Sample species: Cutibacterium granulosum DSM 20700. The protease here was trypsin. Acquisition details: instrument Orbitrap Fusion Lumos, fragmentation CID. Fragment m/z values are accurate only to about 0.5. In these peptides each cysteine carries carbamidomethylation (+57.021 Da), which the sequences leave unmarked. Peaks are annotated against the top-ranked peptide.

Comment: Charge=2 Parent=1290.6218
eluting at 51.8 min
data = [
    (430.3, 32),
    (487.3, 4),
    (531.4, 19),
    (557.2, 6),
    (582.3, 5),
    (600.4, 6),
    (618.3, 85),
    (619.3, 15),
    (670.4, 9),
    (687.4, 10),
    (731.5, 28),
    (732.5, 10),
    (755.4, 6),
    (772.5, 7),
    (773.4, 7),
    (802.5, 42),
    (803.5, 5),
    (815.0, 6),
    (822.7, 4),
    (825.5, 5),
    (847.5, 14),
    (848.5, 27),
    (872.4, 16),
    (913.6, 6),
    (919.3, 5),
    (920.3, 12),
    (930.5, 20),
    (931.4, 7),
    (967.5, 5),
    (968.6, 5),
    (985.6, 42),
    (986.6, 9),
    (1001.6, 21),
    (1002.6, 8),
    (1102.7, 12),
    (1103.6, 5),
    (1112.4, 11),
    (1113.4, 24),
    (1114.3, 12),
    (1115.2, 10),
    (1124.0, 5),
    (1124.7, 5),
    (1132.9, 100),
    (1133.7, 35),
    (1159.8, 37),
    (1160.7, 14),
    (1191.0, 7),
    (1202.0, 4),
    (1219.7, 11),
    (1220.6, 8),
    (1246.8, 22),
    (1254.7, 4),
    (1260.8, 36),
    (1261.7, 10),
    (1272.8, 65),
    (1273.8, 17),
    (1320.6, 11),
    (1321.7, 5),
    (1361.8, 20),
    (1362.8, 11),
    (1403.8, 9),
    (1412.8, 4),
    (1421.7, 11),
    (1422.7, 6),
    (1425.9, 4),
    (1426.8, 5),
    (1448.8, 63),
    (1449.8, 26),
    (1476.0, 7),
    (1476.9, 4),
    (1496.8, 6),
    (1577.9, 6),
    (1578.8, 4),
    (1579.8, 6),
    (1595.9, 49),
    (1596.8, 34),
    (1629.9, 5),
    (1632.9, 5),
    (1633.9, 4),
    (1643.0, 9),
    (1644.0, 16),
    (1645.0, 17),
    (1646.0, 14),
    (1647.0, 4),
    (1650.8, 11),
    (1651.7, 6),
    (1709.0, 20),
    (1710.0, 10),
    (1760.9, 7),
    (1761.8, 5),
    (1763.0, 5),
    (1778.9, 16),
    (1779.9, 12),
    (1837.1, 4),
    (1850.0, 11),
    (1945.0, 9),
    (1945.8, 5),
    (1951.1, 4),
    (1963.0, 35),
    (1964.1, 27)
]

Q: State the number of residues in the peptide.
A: 26 residues in total.

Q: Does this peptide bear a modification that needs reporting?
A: No, none.

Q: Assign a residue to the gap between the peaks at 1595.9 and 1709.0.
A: Subtraction gives 113.1, which matches the residue mass of leucine or isoleucine (L/I) (113.1).

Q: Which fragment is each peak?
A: 430.3 y4+, 531.4 y5+ +T, 618.3 y6+ +S, 731.5 y7+ +I, 802.5 y8+ +A, 930.5 y9+ +Q, 1001.6 y10+ +A, 1102.7 y11+ +T, 1159.8 y12+ +G, 1260.8 y13+ +T, 1361.8 y14+ +T, 1448.8 y15+ +S, 1595.9 y16+ +F, 1709.0 y17+ +I, 1837.1 y18+ +Q, 919.3 y18++, 1951.1 y20+ +GG, 1132.9 y23++ +PCG, 687.4 b7+, 872.4 b9+ +GQ, 985.6 b10+ +I, 1219.7 b12+ +FS, 1320.6 b13+ +T, 1421.7 b14+ +T, 1579.8 b16+ +GT, 1650.8 b17+ +A, 1778.9 b18+ +Q, 1850.0 b19+ +A, 1963.0 b20+ +I, 600.4 y6-H2O+, 913.6 y9-NH3+, 1577.9 y16-H2O+, 967.5 b10-H2O+, 1403.8 b14-H2O+, 1632.9 b17-H2O+, 1760.9 b18-H2O+, 1945.0 b20-H2O+, 619.3 y6+ isotope, 732.5 y7+ isotope, 803.5 y8+ isotope, 931.4 y9+ isotope, 986.6 b10+ isotope, 1002.6 y10+ isotope, 1103.6 y11+ isotope, 1160.7 y12+ isotope, 1220.6 b12+ isotope, 1261.7 y13+ isotope, 1321.7 b13+ isotope, 1362.8 y14+ isotope, 1422.7 b14+ isotope, 1449.8 y15+ isotope, 1596.8 y16+ isotope, 1651.7 b17+ isotope, 1710.0 y17+ isotope, 1779.9 b18+ isotope, 1945.8 b20-H2O+ isotope, 1964.1 b20+ isotope

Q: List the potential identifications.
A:
#1 VTDPCGGGQIFSTTGTAQAISTPTGR (0.99)

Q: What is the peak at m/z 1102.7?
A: Assignment for m/z 1102.7: y11+, i.e. the last 11 residues (TAQAISTPTGR), charge 1+.

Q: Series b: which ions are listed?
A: b7, b9, b10, b12, b13, b14, b16, b17, b18, b19 and b20.

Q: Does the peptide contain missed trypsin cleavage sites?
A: None were missed.